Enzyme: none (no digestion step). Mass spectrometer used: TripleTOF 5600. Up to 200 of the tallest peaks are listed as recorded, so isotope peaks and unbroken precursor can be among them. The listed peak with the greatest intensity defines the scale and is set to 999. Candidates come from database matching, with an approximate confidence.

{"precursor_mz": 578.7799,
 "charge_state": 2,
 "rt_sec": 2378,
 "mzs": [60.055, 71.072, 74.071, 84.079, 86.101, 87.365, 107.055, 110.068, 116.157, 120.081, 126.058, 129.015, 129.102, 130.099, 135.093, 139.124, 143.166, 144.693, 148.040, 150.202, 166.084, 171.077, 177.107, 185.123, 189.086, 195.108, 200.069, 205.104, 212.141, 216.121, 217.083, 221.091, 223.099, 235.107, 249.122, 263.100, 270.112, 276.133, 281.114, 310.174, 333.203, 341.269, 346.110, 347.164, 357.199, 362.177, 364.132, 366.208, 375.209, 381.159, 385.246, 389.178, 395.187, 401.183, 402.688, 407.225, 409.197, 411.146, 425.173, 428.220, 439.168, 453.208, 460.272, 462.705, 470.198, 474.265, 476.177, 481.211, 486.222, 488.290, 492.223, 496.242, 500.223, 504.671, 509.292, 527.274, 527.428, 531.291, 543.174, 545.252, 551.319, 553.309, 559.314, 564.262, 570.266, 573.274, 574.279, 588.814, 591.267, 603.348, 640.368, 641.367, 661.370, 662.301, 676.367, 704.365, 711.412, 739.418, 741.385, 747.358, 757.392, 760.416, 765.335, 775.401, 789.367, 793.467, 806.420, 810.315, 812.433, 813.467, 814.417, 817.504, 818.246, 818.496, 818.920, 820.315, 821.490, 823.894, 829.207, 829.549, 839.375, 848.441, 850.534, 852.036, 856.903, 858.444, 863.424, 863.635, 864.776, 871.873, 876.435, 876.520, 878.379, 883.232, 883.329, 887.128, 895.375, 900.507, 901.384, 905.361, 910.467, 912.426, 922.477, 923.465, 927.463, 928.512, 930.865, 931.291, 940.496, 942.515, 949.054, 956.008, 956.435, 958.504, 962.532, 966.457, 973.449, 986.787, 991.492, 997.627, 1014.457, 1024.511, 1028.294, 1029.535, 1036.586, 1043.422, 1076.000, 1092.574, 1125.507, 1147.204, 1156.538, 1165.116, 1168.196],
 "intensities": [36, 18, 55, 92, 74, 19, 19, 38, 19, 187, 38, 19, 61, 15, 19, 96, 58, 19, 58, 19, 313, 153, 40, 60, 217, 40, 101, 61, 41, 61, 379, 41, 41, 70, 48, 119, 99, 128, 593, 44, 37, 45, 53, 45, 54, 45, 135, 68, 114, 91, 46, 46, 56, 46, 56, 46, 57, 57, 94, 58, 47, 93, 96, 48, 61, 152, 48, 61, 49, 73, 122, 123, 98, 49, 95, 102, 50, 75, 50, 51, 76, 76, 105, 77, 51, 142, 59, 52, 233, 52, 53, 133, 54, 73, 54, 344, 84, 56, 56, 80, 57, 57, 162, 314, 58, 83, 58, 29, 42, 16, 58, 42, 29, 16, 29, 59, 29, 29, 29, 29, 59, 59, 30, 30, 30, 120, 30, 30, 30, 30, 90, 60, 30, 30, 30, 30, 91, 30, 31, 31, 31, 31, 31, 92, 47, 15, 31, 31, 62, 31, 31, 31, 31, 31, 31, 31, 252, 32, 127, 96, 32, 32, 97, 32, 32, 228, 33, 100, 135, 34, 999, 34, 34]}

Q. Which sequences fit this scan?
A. SEM(ox)KVLATDF
Conf.: 95%
Not ruled out: nothing close

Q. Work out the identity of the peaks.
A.
mz,ion
120.081,immonium F
166.084,y1
189.086,a2
217.083,b2
263.100,y2-18
281.114,y2
346.110,b3-18
375.209,internal M(ox)KV
385.246,internal VLAT
488.290,internal M(ox)KVL
496.242,b9^2
570.266,parent-17^2
573.274,b5-18
574.279,b5-18+i
640.368,b6-64
676.367,a6
704.365,b6
757.392,b7-18
775.401,b7
858.444,b8-18
876.435,b8
922.477,y8-18
923.465,y8-17
940.496,y8
973.449,b9-18
991.492,b9

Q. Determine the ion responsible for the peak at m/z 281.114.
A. Identity of m/z 281.114: y2 - the last 2 residues (DF), charge 1+.

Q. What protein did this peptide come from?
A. Formin-binding protein 1 (FNBP1, Q96RU3), residues 530 to 539.

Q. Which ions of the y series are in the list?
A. y1, y2 and y8.